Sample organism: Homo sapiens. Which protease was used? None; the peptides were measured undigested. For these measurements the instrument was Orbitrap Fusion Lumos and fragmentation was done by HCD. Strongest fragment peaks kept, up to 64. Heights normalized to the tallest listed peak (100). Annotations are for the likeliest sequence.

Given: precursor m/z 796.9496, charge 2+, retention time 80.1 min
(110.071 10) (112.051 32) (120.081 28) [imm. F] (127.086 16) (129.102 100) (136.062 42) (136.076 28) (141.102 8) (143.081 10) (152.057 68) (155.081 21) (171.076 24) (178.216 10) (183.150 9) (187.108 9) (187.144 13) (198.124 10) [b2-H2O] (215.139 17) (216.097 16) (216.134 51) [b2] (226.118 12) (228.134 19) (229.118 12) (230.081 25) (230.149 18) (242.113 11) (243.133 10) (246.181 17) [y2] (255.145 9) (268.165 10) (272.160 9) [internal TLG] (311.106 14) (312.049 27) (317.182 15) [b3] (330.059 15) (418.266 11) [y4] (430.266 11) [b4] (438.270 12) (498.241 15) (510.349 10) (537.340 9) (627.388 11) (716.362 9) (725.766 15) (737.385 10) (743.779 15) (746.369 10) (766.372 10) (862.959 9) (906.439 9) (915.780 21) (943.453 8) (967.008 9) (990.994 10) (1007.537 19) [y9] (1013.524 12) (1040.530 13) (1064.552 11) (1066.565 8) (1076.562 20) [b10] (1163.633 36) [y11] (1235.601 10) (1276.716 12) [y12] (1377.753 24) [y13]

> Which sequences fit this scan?
  SKTLGVDFIDVATKV: 99%

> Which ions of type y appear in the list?
y2, y4, y9, y11, y12 and y13.

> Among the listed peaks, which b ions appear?
b2, b3, b4 and b10.

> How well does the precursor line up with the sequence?
The calculated m/z comes out at 796.9483, for an error of +1.6 ppm.

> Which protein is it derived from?
Carbamoyl-phosphate synthase [ammonia], mitochondrial (CPS1, P31327), residues 1268 to 1282.